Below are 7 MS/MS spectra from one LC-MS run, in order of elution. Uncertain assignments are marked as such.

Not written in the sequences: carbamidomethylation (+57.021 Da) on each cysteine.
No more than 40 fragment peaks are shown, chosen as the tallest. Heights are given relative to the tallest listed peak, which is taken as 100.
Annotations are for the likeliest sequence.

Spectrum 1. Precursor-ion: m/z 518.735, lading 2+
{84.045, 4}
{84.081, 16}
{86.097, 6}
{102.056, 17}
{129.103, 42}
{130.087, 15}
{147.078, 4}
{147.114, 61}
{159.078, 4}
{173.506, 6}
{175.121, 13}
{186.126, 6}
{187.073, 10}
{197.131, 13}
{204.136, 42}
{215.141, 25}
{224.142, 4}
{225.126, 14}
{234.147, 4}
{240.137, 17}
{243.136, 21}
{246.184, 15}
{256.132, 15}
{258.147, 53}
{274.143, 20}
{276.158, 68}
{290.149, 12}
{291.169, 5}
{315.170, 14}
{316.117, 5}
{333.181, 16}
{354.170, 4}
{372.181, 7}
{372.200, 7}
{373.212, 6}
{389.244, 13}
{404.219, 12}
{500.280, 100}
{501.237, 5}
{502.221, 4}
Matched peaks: 84.081: immonium K-NH3; 129.103: y(1)-H2O; 130.087: y(1)-NH3; 147.078: a(2); 147.114: y(1)
Proposed sequence: SSDNSASSGPK, possible

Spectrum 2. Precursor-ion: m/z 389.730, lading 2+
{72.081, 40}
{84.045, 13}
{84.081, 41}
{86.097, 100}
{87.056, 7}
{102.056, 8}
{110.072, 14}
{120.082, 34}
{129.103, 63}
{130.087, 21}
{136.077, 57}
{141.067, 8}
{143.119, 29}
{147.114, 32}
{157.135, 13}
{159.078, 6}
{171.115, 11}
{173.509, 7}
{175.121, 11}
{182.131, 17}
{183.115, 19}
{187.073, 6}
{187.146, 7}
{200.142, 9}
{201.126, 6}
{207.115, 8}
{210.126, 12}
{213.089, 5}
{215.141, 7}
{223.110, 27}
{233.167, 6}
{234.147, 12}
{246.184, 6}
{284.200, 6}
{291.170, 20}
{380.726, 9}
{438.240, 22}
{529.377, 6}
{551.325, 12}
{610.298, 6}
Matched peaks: 72.081: immonium V; 84.045: immonium Q-NH3; 84.081: immonium K-NH3; 86.097: immonium L/I; 120.082: immonium F; 129.103: y(1)-H2O; 130.087: y(1)-NH3; 147.114: y(1); 200.142: a(2); 210.126: b(2)-H2O; 234.147: y(2); 291.170: y(3); 380.726: parent-H2O^2; 438.240: y(4); 551.325: y(5)
Proposed sequence: QVLFGSK, confident

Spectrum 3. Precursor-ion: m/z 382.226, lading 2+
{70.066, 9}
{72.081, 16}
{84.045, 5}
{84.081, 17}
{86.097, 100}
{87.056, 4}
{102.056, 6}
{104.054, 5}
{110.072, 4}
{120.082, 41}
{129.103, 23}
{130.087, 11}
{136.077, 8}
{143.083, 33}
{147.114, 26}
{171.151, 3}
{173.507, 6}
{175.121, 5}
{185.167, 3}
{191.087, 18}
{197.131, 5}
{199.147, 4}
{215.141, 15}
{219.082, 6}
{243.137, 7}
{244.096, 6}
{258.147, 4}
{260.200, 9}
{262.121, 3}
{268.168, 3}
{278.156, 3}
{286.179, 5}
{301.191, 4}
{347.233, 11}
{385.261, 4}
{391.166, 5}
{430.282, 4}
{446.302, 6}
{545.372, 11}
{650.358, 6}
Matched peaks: 84.081: immonium K-NH3; 86.097: immonium L/I; 104.054: immonium M; 129.103: y(1)-H2O; 130.087: y(1)-NH3; 147.114: y(1); 191.087: a(2); 197.131: int(TL-H2O); 215.141: int(TL); 219.082: b(2); 260.200: y(2); 262.121: a(3); 268.168: int(ATL-H2O); 286.179: int(ATL); 391.166: b(4); 545.372: y(5)
Proposed sequence: MSATLLK, probable

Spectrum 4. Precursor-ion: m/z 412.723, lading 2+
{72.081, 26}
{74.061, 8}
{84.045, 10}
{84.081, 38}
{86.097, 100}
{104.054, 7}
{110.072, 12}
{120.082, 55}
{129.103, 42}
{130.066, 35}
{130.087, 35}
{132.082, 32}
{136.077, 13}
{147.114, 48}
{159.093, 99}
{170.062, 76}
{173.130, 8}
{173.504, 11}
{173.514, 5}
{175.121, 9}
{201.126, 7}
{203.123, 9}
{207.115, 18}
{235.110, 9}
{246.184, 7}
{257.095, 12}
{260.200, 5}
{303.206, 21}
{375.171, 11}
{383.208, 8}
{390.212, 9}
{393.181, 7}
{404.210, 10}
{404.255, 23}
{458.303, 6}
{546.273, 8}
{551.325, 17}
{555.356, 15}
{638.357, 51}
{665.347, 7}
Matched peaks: 72.081: immonium V; 74.061: immonium T; 84.081: immonium K-NH3; 120.082: immonium F; 129.103: y(1)-H2O; 130.087: y(1)-NH3; 147.114: y(1); 159.093: immonium W; 207.115: int(SF-CO); 235.110: int(SF); 246.184: y(2); 303.206: y(3); 393.181: int(SFTG); 404.210: parent-NH3^2; 404.255: y(4); 551.325: y(5); 638.357: y(6)
Proposed sequence: WSFTGVK, confident

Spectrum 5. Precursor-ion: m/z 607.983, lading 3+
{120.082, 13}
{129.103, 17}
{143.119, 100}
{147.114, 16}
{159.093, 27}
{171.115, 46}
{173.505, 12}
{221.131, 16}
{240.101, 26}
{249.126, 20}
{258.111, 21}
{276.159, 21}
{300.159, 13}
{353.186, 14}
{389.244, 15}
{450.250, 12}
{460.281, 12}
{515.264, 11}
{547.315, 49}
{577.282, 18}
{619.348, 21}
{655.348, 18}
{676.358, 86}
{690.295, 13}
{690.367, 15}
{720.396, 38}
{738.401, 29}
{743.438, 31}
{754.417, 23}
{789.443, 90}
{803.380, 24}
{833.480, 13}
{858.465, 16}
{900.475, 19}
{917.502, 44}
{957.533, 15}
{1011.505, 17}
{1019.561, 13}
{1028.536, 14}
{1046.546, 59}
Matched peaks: 120.082: b(2)-H2O^2; 129.103: y(1)-H2O; 147.114: y(1); 159.093: immonium W; 619.348: y(7); 690.295: b(6); 720.396: y(8); 803.380: b(7); 833.480: y(9); 1019.561: y(10)
Proposed sequence: KQDGCTIWLTGLSASGK, probable

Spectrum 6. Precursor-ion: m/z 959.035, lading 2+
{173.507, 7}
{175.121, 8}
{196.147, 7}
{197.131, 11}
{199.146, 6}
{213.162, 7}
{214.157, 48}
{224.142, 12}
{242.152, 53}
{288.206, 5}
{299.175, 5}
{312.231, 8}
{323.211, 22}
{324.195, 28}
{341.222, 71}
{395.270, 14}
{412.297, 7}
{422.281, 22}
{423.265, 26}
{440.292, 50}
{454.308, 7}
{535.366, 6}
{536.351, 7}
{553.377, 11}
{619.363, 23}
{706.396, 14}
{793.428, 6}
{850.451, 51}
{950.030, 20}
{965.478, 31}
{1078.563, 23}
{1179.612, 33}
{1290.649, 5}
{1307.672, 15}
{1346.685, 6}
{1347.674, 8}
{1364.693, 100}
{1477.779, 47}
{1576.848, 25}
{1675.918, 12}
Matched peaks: 175.121: y(1); 199.146: int(VV); 213.162: int(IV); 214.157: a(2); 224.142: b(2)-H2O; 242.152: b(2); 288.206: y(2); 299.175: int(IGQ); 312.231: int(IVV); 323.211: b(3)-H2O; 324.195: b(3)-NH3; 341.222: b(3); 412.297: a(4); 422.281: b(4)-H2O; 423.265: b(4)-NH3; 440.292: b(4); 535.366: b(5)-H2O; 536.351: b(5)-NH3; 553.377: b(5); 619.363: y(5); 706.396: y(6); 793.428: y(7); 850.451: y(8); 950.030: parent-H2O^2; 965.478: y(9); 1078.563: y(10); 1179.612: y(11); 1290.649: y(12)-NH3; 1307.672: y(12); 1346.685: y(13)-H2O; 1347.674: y(13)-NH3; 1364.693: y(13); 1477.779: y(14); 1576.848: y(15); 1675.918: y(16)
Proposed sequence: QIVVIGQTLDGSSPSFLR, confident

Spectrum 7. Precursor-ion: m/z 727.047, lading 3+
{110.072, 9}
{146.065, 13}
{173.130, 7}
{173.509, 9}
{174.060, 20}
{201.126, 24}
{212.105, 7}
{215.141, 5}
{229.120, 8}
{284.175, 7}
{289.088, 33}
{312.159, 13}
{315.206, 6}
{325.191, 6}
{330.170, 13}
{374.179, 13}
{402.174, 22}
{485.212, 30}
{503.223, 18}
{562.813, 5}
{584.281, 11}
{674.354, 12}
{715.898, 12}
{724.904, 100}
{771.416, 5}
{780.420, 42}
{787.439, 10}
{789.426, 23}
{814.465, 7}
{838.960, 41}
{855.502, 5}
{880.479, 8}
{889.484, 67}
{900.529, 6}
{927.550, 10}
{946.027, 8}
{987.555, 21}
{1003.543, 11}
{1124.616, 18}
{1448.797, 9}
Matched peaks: 110.072: immonium H; 146.065: a(1); 173.130: int(TV-CO); 174.060: b(1); 201.126: int(TV); 212.105: int(PN); 215.141: int(LT); 229.120: int(DL); 284.175: y(2); 289.088: b(2); 312.159: int(DLT-H2O); 325.191: int(PNL); 330.170: int(DLT); 374.179: a(3); 402.174: b(3); 485.212: b(4)-H2O; 503.223: b(4); 562.813: y(10)^2; 584.281: b(5)-H2O; 674.354: y(6); 715.898: y(13)-H2O^2; 724.904: y(13)^2; 780.420: y(14)-H2O^2; 787.439: y(7); 789.426: y(14)^2; 838.960: y(15)^2; 880.479: y(16)-H2O^2; 889.484: y(16)^2; 900.529: y(8); 946.027: y(17)^2; 987.555: y(9); 1003.543: y(18)^2; 1124.616: y(10); 1448.797: y(13)
Proposed sequence: [+42.0106]-MDLTVEPNLHSLITSTTHK, confident

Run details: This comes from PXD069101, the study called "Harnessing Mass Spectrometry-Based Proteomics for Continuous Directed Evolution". The sample was prepared from Saccharomyces cerevisiae. Yeast OrthoRep populations carrying the Arabidopsis methionine synthases AtMS1 or AtMS2 were continuously evolved under rising selenomethionine in methionine-free medium. Label-free untargeted proteomics compared evolved with unevolved (starter) populations of each enzyme to assess target enzyme abundance and host methionine metabolic adaptation. Recorded for this sample: method: nano C18 LC, Orbitrap Fusion DDA, label-free. The protease used was trypsin. Method used for fragmentation: HCD.